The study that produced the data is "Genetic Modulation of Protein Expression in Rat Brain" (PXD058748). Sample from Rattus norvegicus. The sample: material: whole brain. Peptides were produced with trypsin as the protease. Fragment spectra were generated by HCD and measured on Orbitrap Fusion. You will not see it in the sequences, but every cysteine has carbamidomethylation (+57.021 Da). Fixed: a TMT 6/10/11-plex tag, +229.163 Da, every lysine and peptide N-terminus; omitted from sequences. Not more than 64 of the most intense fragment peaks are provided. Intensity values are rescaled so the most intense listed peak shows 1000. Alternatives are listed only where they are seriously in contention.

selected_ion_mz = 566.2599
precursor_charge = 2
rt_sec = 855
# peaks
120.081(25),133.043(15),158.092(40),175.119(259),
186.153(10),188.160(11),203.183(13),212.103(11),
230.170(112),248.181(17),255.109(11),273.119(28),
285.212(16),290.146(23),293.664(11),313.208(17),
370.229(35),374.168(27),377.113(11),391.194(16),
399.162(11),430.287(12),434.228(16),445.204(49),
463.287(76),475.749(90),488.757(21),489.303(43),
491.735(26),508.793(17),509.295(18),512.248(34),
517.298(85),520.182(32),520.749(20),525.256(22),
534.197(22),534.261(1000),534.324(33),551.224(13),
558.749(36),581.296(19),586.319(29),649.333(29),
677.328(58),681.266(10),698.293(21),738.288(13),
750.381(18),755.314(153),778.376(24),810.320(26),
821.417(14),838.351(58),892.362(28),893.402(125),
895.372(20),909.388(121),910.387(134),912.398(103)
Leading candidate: M(ox)GFCTDR, almost certain, 99%
Monoisotopic mass: 1130.5052 Da | Precursor error: +0.1 ppm | Cleavages seen: 6 of 6 | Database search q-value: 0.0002 | Source protein: Hydroxymethylglutaryl-CoA synthase, cytoplasmic (Hmgcs1, P17425) | Location: 56-62
What each peak is:
imm F 120.081
imm C(cam) 133.043
y1-NH3 158.092
y1 175.119
intact tag 230.170
y2-NH3 273.119
y2 290.146
b2-CH4SO 370.229
y3-NH3 374.168
int CTD 377.113
y3 391.194
b2 434.228
b3-CH4SO 517.298
y4-NH3 534.197
p-CH4SO(2+) 534.261
y4 551.224
b3 581.296
b4-CH4SO 677.328
y5-NH3 681.266
y5 698.293
y6-NH3 738.288
y6 755.314
b5-CH4SO 778.376
b6-CH4SO 893.402